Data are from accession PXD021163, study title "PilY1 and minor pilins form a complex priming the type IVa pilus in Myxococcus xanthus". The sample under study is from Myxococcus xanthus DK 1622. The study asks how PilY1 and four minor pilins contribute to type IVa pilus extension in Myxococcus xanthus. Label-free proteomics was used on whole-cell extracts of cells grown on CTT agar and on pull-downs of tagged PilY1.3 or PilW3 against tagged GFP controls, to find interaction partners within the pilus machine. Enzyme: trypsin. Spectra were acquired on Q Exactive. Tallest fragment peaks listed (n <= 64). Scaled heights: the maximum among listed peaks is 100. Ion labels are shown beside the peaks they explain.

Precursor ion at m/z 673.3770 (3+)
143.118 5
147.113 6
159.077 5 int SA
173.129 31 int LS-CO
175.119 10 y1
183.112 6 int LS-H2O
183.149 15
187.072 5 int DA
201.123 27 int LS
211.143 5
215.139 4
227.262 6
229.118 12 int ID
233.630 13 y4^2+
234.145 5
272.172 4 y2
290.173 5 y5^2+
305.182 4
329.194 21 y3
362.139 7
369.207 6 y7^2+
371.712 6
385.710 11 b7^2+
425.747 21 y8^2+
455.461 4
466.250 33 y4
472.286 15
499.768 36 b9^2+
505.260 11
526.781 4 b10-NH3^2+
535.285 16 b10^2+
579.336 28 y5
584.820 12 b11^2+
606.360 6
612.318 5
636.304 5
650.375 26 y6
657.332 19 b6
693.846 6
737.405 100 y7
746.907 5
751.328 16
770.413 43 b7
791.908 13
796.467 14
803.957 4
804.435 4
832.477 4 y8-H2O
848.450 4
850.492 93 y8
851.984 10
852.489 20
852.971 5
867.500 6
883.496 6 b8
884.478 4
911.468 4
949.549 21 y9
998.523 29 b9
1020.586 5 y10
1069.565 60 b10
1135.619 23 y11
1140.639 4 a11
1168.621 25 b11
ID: SDARLNLIDAVLSALHGPR
Confidence: 0.99
Modified residues: none; Calculated monoisotopic mass: 2017.1069 Da; Mass error: +1.1 ppm; Backbone bonds with an ion: 13 of 18; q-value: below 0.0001; Protein match: asparaginase (ansA, Q1D1X2); Measured neutral mass: 2017.109 Da
Probable second peptide in the scan: MTEVKPGVPHFYLTIEVDMEAASK (4+), giving 147.113 -> y1 | 234.145 -> y2 | 305.182 -> y3 | 362.139 -> b3 | 505.260 -> y5 | 636.304 -> y6 | 751.328 -> y7